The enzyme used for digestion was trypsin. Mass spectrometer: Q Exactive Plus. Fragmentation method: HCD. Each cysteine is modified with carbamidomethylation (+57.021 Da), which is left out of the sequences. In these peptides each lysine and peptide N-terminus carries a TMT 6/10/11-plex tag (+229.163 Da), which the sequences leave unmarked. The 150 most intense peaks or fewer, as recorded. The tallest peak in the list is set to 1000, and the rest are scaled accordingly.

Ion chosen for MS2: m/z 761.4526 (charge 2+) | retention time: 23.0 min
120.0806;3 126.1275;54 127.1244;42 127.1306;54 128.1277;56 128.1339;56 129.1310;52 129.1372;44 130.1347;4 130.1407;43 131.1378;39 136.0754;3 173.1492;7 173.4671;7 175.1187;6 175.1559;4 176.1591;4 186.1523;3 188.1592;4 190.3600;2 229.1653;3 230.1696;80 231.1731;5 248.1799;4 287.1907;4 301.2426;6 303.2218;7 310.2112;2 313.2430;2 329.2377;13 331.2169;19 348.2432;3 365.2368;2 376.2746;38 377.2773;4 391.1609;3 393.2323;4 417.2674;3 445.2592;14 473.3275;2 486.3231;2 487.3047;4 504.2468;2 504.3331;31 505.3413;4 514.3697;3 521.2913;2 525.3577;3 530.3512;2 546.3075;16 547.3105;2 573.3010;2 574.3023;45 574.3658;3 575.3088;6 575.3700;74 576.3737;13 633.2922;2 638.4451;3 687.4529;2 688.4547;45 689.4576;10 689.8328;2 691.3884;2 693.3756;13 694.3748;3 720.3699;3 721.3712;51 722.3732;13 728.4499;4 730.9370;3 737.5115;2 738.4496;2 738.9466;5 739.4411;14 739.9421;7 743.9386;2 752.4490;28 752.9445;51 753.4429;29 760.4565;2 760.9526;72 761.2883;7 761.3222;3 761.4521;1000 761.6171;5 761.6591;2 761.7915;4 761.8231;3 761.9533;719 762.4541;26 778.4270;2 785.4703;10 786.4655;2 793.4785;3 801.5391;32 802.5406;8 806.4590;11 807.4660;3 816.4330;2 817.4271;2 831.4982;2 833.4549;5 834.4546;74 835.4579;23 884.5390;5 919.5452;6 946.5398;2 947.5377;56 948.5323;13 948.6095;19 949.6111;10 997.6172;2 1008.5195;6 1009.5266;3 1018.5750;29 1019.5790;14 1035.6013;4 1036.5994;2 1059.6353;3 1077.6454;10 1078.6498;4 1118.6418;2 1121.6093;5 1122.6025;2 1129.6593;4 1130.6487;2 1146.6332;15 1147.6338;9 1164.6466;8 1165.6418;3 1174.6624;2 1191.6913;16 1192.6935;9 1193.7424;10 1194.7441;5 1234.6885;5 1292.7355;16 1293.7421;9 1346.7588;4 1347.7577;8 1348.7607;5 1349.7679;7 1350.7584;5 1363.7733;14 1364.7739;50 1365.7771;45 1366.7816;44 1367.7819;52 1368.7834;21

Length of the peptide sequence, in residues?
9 residues in total.

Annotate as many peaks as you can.
mz,ion
376.27,y1 +K
504.33,y2 +Q
575.37,y3 +A
688.45,y4 +I
801.54,y5 +L
948.61,y6 +F
1077.65,y7 +E
1191.69,y8 +N
331.22,b1 +T
445.26,b2 +N
574.30,b3 +E
721.37,b4 +F
834.45,b5 +L
947.54,b6 +I
1018.58,b7 +A
1146.63,b8 +Q
486.32,y2-H2O
487.30,y2-NH3
1059.64,y7-H2O
1174.66,y8-NH3
817.43,b5-NH3
303.22,a1
417.27,a2
546.31,a3
693.38,a4
806.46,a5
919.55,a6
1118.64,a8
752.45,prec-H2O^2
752.94,prec-NH3^2
761.45,prec^2
391.16,internal NEF
504.25,internal NEFL
120.08,immonium F
230.17,whole tag
126.13,reporter
127.12,reporter
127.13,reporter
128.13,reporter
128.13,reporter
129.13,reporter
129.14,reporter
130.13,reporter
130.14,reporter
131.14,reporter
231.17,whole tag isotope
377.28,y1 isotope
505.34,y2 isotope
547.31,a3 isotope
575.31,b3 isotope
576.37,y3 isotope
689.46,y4 isotope
694.37,a4 isotope
722.37,b4 isotope
753.44,prec-NH3^2 isotope
802.54,y5 isotope
807.47,a5 isotope
835.46,b5 isotope
949.61,y6 isotope
1019.58,b7 isotope
1078.65,y7 isotope
1147.63,b8 isotope
1192.69,y8 isotope

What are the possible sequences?
TNEFLIAQK - 99%